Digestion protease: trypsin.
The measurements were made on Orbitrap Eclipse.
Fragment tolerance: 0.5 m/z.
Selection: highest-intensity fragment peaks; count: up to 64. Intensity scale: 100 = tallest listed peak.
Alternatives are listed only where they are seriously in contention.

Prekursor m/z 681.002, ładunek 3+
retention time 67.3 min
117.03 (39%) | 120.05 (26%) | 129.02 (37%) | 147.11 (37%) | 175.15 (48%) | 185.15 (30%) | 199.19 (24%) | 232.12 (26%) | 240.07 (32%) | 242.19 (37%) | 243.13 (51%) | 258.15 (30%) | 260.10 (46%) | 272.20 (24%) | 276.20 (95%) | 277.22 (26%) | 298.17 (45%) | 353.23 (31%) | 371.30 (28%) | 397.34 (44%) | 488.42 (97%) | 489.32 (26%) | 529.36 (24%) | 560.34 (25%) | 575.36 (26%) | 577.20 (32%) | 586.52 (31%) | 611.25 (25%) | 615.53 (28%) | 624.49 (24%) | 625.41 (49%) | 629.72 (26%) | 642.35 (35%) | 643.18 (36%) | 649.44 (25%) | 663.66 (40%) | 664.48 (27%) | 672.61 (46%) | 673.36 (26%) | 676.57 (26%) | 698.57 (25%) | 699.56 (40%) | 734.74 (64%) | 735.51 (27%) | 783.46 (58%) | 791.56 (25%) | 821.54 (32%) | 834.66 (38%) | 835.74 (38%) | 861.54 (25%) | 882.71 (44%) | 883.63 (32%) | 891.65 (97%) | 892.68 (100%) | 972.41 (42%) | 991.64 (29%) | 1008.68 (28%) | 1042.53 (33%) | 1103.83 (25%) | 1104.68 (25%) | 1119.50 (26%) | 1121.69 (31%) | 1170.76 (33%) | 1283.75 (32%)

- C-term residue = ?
  Residue: arginine (R).

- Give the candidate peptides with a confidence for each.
  VC[Carbamidomethyl]NSLALLQC[Carbamidomethyl]VASHPDTR (confidence 99%)

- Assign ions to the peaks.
  y1 = 175.15 | y2 = 276.20 | y4 = 488.42 | y5 = 625.41 | y7 = 783.46 | y9 = 1042.53 | y11 = 1283.75 | y11 2+ = 642.35 | y13 2+ = 734.74 | y15 2+ = 834.66 | y16 2+ = 891.65 | b2 = 260.10 | b11 2+ = 629.72 | b2-H2O = 242.19 | a2 = 232.12 | y4 13C = 489.32

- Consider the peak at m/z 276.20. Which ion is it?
  The peak at m/z 276.20 is y2: the last 2 residues (TR), charge 1+.

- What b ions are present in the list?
  b2 and b11.

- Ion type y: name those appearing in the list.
  y1, y2, y4, y5, y7, y9, y11, y13, y15 and y16.

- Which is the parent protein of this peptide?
  Cell differentiation protein RCD1 (TGME49_258980, A0A125YIK8), residues 150 to 167.